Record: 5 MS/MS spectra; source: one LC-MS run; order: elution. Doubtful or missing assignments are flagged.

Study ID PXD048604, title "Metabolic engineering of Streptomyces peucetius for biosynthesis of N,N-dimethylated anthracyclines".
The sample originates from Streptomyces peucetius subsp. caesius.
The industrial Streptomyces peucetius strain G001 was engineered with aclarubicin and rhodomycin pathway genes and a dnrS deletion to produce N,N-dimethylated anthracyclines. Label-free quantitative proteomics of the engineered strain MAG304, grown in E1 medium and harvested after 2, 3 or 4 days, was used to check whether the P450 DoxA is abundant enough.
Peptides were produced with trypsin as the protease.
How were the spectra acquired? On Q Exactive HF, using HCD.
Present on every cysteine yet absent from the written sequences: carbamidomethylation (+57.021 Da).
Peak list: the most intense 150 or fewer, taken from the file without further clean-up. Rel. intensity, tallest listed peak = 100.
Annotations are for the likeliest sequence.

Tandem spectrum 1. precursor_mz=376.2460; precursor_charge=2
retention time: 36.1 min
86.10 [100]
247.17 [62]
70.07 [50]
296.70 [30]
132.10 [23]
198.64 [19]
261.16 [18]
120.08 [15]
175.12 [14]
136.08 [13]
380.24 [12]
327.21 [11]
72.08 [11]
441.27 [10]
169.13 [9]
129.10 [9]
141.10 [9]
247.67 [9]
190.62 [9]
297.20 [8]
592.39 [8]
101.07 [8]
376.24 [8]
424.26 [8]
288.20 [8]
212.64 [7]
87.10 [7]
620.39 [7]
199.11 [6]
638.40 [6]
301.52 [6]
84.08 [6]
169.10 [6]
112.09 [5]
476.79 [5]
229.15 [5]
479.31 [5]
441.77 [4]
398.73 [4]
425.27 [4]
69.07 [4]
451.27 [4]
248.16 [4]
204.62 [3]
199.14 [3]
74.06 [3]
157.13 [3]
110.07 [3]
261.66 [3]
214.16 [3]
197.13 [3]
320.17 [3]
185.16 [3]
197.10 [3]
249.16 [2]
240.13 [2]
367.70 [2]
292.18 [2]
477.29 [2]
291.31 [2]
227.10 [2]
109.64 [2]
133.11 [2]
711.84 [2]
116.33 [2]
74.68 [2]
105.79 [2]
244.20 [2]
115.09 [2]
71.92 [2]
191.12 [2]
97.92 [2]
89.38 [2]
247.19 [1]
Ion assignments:
y1 +I: 132.10
y6: 638.40
b3 +LGR: 327.21
b4 +P: 424.26
b4++: 212.64
b5++ +P: 261.16
b6 +V: 620.39
a6: 592.39
internal PV-CO: 169.13
internal PV: 197.13
imm(P): 70.07
imm(V): 72.08
imm(L/I): 86.10
imm(R-NH3): 112.09
imm(L/I) isotope: 87.10
y1 isotope: 133.11
b5++ isotope: 261.66
b4 isotope: 425.27
Match: LGRPPVI (long shot, 35%)
Measured neutral mass: 750.477 Da

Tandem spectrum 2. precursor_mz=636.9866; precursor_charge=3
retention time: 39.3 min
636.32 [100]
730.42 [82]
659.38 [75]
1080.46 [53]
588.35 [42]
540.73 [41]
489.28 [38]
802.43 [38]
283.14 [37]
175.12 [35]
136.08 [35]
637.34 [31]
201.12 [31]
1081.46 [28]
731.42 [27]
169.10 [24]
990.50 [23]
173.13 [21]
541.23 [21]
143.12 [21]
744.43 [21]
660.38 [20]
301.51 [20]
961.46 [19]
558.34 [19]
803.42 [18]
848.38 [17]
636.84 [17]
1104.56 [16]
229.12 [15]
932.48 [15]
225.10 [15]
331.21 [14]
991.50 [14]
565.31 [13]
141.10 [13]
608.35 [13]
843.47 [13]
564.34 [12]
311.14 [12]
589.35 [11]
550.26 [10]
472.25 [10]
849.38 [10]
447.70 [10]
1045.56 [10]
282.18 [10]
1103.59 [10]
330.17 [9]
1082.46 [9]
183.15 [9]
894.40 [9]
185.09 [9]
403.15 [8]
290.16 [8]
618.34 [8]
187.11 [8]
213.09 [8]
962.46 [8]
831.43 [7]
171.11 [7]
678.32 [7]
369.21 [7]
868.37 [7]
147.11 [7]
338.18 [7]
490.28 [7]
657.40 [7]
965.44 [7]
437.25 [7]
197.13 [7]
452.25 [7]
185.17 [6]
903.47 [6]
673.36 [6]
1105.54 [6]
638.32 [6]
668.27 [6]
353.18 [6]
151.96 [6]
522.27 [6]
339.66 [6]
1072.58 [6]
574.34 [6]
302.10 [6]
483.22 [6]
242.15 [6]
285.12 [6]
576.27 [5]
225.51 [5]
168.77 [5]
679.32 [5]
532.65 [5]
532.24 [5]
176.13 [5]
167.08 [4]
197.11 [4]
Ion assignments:
y1 +R: 175.12
y4 +NSL: 489.28
y5 +V: 588.35
y6 +A: 659.38
y7 +A: 730.42
b2 +PD: 213.09
b5 +LSH: 550.26
b7 +GA: 678.32
b7++: 339.66
b9 +TD: 894.40
b9++: 447.70
b10 +A: 965.44
b10++: 483.22
b11 +D: 1080.46
b11++: 540.73
y4-NH3: 472.25
a2: 185.09
a5: 522.27
internal VAA: 242.15
internal DAD: 302.10
internal LSH: 338.18
internal TDAD: 403.15
y4 isotope: 490.28
b11++ isotope: 541.23
y5 isotope: 589.35
y6 isotope: 660.38
b7 isotope: 679.32
y7 isotope: 731.42
b11 isotope: 1081.46
b11 2nd isotope: 1082.46
Match: PDLSHGATDADVAAVNSLR (very likely, 95%)
Chemical formula: C79H129N25O30
Error: +2.2 ppm
Measured neutral mass: 1907.938 Da
Probable second peptide in the scan: APISTPQTPFGR/2 at m/z 636.34, with b2 169.10, b3 282.18, b4 369.21, y8 903.47, y9 990.50, y10 1103.59

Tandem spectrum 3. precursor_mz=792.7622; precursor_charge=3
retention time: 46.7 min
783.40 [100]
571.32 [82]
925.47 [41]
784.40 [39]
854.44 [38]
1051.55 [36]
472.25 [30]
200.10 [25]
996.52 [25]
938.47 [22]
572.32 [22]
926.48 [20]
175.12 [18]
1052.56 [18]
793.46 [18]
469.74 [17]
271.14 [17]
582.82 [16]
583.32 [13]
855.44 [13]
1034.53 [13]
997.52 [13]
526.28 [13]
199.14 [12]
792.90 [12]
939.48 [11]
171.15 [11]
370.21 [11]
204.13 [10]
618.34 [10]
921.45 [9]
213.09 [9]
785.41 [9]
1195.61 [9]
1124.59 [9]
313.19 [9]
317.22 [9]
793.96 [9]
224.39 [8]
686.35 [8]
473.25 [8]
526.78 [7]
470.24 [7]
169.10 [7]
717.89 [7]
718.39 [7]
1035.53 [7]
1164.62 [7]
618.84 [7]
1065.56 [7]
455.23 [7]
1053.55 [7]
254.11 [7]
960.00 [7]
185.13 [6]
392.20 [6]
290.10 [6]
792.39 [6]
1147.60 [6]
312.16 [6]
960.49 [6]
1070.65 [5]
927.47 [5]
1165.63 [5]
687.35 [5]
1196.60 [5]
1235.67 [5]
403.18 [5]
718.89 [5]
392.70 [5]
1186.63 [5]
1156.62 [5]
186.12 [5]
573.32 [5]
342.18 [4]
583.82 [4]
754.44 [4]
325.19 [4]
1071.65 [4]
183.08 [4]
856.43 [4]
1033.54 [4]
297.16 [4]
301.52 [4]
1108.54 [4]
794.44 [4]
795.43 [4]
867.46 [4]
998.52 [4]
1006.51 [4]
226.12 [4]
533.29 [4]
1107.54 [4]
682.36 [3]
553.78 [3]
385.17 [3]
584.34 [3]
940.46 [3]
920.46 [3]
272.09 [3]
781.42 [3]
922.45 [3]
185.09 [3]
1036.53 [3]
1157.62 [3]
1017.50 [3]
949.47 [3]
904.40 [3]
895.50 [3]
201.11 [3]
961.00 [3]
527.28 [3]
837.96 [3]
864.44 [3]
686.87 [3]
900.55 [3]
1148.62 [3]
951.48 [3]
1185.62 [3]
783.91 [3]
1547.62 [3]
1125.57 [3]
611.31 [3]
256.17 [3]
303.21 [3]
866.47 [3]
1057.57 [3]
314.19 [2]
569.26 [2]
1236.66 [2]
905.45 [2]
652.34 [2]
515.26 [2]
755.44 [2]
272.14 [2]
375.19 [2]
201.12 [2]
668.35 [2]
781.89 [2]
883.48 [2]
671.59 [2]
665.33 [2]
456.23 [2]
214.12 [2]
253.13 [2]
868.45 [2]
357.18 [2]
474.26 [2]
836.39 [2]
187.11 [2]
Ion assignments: none
Match: no peptide assigned
Measured neutral mass: 2375.265 Da

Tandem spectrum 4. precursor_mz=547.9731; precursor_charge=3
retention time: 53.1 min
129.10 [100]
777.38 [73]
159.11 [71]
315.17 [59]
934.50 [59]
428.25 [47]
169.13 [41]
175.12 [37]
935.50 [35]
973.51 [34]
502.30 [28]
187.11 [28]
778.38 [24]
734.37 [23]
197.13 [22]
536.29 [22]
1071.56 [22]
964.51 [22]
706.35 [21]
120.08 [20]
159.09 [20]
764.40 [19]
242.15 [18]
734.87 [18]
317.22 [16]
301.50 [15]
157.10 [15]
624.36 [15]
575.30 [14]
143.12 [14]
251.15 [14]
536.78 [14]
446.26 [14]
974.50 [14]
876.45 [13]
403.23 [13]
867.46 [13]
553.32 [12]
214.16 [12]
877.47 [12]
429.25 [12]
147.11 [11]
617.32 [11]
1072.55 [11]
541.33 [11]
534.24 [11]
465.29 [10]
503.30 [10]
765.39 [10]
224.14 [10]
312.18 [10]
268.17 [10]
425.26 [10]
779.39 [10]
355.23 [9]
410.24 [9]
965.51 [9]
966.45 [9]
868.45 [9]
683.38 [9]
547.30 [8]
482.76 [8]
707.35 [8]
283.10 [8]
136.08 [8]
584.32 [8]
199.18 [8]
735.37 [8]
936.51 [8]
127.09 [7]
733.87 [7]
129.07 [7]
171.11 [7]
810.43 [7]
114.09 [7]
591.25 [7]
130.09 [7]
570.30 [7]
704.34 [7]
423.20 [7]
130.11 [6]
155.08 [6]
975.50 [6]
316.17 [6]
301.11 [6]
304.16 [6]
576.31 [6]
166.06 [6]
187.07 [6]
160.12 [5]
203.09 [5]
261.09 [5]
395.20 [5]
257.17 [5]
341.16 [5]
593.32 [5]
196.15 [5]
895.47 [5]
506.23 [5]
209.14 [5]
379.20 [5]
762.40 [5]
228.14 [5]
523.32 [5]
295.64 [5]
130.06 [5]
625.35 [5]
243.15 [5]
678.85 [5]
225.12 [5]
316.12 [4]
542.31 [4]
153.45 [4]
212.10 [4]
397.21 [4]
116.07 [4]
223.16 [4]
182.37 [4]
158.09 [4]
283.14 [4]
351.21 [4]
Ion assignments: none
Match: unknown
Measured neutral mass: 1640.897 Da
Several fragments fit a peptide of similar m/z: LGYLHVPDMQAPGWAQIHR/4 at m/z 548.04, with b2 171.11, y1 175.12, y2 312.18, y3 425.26, y4 553.32, b5 584.32, b6 683.38, y6 810.43, y7 867.46, b8 895.47, y8 964.51

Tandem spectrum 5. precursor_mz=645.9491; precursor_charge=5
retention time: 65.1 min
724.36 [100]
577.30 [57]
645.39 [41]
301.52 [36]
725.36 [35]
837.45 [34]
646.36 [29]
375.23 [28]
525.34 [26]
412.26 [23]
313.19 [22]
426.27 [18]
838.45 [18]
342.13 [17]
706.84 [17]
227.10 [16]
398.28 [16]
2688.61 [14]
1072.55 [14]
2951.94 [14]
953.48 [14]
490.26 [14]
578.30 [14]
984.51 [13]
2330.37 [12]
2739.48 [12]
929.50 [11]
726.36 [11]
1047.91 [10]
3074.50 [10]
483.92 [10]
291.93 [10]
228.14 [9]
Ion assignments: none
Match: no peptide assigned
Measured neutral mass: 3224.709 Da